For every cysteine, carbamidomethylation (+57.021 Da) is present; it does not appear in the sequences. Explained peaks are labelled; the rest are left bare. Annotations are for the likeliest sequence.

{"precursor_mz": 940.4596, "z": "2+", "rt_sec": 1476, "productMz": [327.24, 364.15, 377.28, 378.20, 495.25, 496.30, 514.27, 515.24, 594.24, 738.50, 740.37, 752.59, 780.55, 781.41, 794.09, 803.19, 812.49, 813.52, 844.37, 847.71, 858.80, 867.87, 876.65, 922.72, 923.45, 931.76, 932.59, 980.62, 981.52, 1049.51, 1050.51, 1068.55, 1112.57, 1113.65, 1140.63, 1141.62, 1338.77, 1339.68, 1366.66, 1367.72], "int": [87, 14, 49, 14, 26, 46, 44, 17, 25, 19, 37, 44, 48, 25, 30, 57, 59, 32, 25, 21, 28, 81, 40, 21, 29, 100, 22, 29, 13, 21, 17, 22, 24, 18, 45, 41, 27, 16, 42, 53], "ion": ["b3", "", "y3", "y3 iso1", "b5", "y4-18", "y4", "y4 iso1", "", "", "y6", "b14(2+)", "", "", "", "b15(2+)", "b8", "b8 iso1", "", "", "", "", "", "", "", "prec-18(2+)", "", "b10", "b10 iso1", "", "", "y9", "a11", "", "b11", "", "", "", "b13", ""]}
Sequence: GIRPAPGYPACPEHTEK
Confidence: confident
Formula: C82H126N24O25S | Backbone bonds with an ion: 8 of 16 | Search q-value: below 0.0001 | From protein: Methionine synthase (metH, A0QZX6) | Neutral mass: 1878.905 Da | Residues the ladder does not order: G1-R3, P4-A5, P6-Y8, P9-A10, P12-E13, E16-K17

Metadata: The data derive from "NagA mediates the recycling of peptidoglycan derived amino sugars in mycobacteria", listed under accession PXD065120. Taxonomy: Mycolicibacterium smegmatis. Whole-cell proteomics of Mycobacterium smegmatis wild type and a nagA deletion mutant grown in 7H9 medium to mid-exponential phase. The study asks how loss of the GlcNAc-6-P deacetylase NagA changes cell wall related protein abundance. Recorded for this sample: material: whole cells; medium: Middlebrook 7H9; time: mid-exponential phase (OD600 0.8); genotype: nagA deletion mutant. Protease for the digest: trypsin. For these measurements the instrument was Orbitrap Fusion. Expect fragment mass errors of up to 0.5 m/z.